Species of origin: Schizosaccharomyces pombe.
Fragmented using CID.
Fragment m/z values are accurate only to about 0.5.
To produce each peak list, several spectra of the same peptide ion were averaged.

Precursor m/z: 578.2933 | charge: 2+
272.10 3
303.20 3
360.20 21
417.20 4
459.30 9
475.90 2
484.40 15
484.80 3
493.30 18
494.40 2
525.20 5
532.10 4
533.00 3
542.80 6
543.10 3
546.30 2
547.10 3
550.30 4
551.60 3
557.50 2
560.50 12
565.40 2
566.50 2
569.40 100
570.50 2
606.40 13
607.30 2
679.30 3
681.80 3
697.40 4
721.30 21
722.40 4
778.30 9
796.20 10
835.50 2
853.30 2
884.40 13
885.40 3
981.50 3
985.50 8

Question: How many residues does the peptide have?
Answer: 10 residues long.

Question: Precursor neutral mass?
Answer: 1154.572 Da, where the mass equals 2 times (m/z − 1.00728).

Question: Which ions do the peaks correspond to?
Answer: 303.20 [y2 +QR] | 360.20 [y3 +G] | 459.30 [y4 +V] | 606.40 [y5 +F] | 721.30 [y6 +D] | 884.40 [y7 +Y] | 985.50 [y8 +T] | 493.30 [y8^2+] | 272.10 [b3 +GLT] | 550.30 [b5 +YD] | 697.40 [b6 +F] | 853.30 [b8 +VG] | 981.50 [b9 +Q] | 484.40 [y8-H2O^2+] | 417.20 [b4-H2O] | 679.30 [b6-H2O] | 778.30 [b7-H2O] | 835.50 [b8-H2O] | 569.40 [prec-H2O^2+] | 607.30 [y5 13C] | 722.40 [y6 13C] | 885.40 [y7 13C]

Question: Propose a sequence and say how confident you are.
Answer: GLTYDFVGQR
Estimated confidence: high, 99%

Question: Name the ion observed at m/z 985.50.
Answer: The signal at m/z 985.50 corresponds to y8, namely the last 8 residues (TYDFVGQR), charge 1+.

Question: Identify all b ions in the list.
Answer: b3, b5, b6, b8 and b9.

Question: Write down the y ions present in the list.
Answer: y2, y3, y4, y5, y6, y7 and y8.

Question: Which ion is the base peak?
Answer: That peak, m/z 569.40, is prec-H2O^2+: the whole peptide after loss of water.